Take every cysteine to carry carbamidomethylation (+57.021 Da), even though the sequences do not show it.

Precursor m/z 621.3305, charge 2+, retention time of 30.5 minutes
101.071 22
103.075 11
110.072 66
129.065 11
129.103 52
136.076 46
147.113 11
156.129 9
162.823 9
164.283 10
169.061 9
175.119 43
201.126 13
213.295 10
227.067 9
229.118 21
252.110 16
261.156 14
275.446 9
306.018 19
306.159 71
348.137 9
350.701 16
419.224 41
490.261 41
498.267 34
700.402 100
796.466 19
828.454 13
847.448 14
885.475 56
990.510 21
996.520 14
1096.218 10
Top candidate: LDQGGAPLAGTNK (prob. 0.99)
Molecular formula: C52H88N16O19 | Theoretical neutral mass: 1240.6412 Da | Precursor error: +4.3 ppm | Share of listed intensity explained: 53% | Cleavages seen: 8 of 12 | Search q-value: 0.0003 | From protein: Fructose-bisphosphate aldolase B (ALDOB, P05062) | Residues: 109-121 | Organism: Homo sapiens | Residues whose order the peaks leave open: L1-D2, G5-A6, P7-L8, G10-T11
Fragment assignments: 700.402 (y7) | 885.475 (y10) | 129.103 (y1-H2O) | 419.224 (y4) | 490.261 (y5) | 498.267 (y11-H2O++) | 101.071 (Imm-Q) | 229.118 (b2) | 350.701 (y7++) | 996.520 (y11-NH3) | 261.156 (y2) | 201.126 (a2) | 828.454 (y9) | 147.113 (y1) | 129.065 (int GA)

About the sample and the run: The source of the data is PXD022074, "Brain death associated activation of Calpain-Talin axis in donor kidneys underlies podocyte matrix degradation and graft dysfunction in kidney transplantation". Organism: Homo sapiens. Sample details: run type: fraction series; material: kidney cortex biopsy, pooled; fraction: gel slice 15. Digestion: trypsin. Recorded on Q Exactive HF.